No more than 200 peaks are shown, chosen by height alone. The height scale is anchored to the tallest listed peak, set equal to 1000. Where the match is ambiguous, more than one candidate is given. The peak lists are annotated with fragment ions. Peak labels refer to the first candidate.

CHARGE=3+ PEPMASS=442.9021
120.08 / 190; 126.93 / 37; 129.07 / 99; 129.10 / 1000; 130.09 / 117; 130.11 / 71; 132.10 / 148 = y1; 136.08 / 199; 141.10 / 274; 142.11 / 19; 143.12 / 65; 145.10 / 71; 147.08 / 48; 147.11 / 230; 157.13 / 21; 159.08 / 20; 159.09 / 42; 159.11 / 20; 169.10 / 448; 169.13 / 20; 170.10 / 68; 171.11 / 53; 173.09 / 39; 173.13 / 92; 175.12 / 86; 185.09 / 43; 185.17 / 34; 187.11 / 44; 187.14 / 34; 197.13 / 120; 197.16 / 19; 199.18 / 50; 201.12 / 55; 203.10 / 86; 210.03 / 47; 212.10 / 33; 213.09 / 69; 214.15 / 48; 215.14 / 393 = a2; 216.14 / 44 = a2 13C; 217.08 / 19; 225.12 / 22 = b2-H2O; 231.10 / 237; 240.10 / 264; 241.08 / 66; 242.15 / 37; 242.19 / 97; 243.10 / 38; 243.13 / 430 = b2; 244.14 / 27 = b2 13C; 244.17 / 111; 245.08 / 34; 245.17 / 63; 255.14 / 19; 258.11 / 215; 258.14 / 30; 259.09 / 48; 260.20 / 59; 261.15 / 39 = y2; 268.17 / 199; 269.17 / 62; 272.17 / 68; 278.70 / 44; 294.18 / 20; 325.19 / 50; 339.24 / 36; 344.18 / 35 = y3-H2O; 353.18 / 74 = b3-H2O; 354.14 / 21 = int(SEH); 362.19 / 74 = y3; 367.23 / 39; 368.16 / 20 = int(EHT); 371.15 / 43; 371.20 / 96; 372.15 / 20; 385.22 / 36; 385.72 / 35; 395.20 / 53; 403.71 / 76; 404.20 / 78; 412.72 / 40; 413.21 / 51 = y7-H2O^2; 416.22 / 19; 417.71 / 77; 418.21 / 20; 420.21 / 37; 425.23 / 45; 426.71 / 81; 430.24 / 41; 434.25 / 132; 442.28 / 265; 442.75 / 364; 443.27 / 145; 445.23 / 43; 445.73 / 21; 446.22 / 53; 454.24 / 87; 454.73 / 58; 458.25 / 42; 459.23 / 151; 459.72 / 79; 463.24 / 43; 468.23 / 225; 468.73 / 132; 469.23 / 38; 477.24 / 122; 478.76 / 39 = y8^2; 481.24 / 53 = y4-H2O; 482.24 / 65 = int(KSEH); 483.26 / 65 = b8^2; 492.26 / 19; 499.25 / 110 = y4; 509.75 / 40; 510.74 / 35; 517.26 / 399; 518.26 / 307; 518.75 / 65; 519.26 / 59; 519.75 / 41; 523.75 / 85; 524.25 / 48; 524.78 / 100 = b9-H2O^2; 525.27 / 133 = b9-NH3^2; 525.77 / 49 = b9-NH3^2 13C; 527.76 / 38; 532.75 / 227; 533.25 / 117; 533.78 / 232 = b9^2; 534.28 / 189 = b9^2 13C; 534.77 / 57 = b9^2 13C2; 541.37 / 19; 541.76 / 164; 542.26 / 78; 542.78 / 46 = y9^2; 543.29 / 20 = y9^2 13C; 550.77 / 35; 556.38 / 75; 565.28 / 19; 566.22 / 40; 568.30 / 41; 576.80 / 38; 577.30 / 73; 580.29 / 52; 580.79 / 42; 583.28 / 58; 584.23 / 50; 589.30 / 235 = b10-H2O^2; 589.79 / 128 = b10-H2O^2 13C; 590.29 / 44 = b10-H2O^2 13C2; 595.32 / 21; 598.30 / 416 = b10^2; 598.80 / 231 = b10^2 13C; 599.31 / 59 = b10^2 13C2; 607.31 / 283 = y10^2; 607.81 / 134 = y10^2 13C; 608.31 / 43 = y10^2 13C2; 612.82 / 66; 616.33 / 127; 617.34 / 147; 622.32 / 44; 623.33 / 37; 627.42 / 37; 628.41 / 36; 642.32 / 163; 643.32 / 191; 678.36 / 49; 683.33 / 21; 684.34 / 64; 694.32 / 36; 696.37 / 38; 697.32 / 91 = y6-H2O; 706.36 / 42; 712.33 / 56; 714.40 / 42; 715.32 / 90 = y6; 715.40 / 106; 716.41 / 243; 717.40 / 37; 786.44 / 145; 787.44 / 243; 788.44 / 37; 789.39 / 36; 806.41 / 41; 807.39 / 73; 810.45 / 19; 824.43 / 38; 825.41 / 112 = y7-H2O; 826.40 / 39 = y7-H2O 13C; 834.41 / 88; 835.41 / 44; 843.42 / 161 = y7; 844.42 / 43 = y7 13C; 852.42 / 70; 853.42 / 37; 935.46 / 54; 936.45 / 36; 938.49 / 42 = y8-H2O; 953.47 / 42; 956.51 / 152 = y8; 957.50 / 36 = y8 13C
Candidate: IEQLKSEHTEL
Conf.: very strong
Monoisotopic mass: 1325.6827 Da
Explained intensity: 26%
Bonds covered: 9 of 10
Source protein: Mesencephalic astrocyte-derived neurotrophic factor homolog (Manf, A0A2B4RK81)
Position in protein: 162-172
Taxon: Stylophora pistillata
Residues the ladder does not order: S6-E7

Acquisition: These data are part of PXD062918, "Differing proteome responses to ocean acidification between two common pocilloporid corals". Source organism: Stylophora pistillata. Recorded for this sample: material: whole body tissue; treatment: seawater pCO2 ~940 ppm; time: 62 days; medium: seawater at 28 C; method: Q Exactive HF, label-free. The peptides result from digestion with trypsin. These are HCD spectra.